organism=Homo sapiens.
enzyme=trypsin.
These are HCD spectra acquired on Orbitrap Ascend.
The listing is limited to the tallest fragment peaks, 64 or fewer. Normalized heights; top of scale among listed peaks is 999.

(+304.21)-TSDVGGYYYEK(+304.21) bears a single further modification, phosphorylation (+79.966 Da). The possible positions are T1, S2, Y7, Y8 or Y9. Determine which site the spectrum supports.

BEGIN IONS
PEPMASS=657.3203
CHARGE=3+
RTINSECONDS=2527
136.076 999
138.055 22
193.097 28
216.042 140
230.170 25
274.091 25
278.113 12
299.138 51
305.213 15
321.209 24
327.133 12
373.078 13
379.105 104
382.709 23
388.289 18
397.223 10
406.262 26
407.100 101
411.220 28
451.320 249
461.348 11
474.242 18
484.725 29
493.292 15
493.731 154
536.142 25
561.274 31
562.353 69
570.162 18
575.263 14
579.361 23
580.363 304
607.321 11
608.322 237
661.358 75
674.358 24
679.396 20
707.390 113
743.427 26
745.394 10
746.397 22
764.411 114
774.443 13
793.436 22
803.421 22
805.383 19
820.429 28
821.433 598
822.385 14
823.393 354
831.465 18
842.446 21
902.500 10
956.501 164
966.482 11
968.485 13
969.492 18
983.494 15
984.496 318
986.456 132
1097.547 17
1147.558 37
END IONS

The site is Y9: (+304.21)-TSDVGGYYY(+79.97)EK(+304.21). Putting the modification on Y9 matches y3 at 823.393 and b8 at 1147.558; putting it on Y8 does not. Supporting ion data: y4(2+) at 493.731, y3 at 823.393 and b7 at 984.496. Fit: Y9, not Y7. Ion(s) b6 at 821.433, y3 at 823.393 and b7 at 984.496: match for Y9, no match for S2.

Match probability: 99%
Annotation: Y immonium = 136.076 | Y(ph) immonium = 216.042 | internal-GGY = 278.113 | internal-YY-CO = 299.138 | tag ion = 305.213 | internal-YY = 327.133 | internal-Y(+79.97)E = 373.078 | internal-YY(+79.97)-CO = 379.105 | b1 = 406.262 | internal-YY(+79.97) = 407.100 | y1 = 451.320 | y4-H2O(2+) = 484.725 | b2 = 493.292 | y4(2+) = 493.731 | internal-YY(+79.97)E = 536.142 | y2-H2O = 562.353 | internal-YYY(+79.97) = 570.162 | y5(2+) = 575.263 | y2 = 580.363 | b3 = 608.322 | a4 = 679.396 | b4 = 707.390 | b5-H2O = 746.397 | b5 = 764.411 | a6 = 793.436 | b6-H2O = 803.421 | y3-H2O = 805.383 | b6 = 821.433 | y3 = 823.393 | a7 = 956.501 | b7-H2O = 966.482 | b7 = 984.496 | y4 = 986.456 | b8 = 1147.558